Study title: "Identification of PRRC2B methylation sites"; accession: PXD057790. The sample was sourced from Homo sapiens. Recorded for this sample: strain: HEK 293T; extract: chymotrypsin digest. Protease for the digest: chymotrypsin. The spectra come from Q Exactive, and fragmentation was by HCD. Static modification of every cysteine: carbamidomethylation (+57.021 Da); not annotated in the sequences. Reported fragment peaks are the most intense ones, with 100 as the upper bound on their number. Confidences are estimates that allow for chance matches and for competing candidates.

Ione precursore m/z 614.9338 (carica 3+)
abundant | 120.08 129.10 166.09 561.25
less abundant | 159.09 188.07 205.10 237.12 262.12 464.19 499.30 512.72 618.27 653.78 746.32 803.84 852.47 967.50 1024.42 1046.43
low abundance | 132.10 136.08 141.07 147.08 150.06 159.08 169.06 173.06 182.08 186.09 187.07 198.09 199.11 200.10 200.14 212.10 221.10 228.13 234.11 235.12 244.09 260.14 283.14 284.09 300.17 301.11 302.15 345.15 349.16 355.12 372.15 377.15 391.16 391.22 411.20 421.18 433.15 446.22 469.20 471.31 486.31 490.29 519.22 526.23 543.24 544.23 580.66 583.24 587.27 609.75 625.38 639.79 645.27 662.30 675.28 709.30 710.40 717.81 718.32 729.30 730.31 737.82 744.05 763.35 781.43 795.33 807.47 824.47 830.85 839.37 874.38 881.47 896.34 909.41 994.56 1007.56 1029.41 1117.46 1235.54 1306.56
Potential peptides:
1) KMWDPHNDPNAQGDAF | 99%
PTMs: none
Theoretical neutral mass: 1841.7791 Da
Mass error: +0.2 ppm
Explained intensity: 62%
Species: Homo sapiens
Order not fixed by the main ion series: K1-M2, P5-N7, P9-N10
Explained peaks: 120.08 imm F; 159.08 int. DA-CO; 159.09 imm W; 166.09 y1; 173.06 int. GD; 186.09 int. NA; 187.07 int. DA; 200.10 int. AQ; 212.10 int. PN; 235.12 int. PH; 237.12 y2; 260.14 b2; 283.14 int. PNA; 301.11 int. QGD; 349.16 int. PHN; 372.15 int. AQGD; 391.16 y4-H2O; 411.20 int. PNAQ; 433.15 int. MWD; 446.22 b3; 464.19 int. DPHN; 512.72 b8^2; 519.22 y5-H2O; 543.24 b4-H2O; 544.23 b4-NH3; 561.25 b4; 583.24 int. PNAQGD; 609.75 b10-NH3^2; 618.27 b10^2; 645.27 b11-NH3^2; 653.78 b11^2; 675.28 int. PHNDPN; 709.30 b12-NH3^2; 717.81 b12^2; 718.32 b12^2 13C; 737.82 b13-NH3^2; 746.32 b13^2; 795.33 b14-NH3^2; 803.84 b14^2; 830.85 b15-NH3^2; 839.37 b15^2; 909.41 b7; 1024.42 b8; 1235.54 b10; 1306.56 b11